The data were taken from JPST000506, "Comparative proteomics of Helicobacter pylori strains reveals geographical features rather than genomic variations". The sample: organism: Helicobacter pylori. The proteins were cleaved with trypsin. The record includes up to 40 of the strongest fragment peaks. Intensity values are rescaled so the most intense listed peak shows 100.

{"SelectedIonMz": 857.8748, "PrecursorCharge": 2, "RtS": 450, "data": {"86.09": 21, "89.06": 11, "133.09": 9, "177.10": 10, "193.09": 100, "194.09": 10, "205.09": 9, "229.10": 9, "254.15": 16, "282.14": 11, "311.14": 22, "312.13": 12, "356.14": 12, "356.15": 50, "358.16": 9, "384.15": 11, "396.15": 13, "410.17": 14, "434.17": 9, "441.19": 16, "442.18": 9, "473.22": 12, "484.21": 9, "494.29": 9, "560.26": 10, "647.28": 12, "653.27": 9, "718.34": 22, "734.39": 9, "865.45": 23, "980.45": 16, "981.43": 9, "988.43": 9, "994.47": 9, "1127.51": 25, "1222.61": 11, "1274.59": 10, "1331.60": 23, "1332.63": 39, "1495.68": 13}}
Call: [Carbamidomethyl]-YYGFFDFASSYYK
Conf.: favoured
Observed mass: 1713.735 Da
Assigned peaks: 193.09 = a1 | 356.15 = a2 | 1127.51 = y9 | 1331.60 = y11 | 718.34 = y6 | 441.19 = b3 | 980.45 = y8 | 647.28 = y5 | 384.15 = b2 | 560.26 = y4 | 1274.59 = y10 | 177.10 = internal GF-CO | 205.09 = internal GF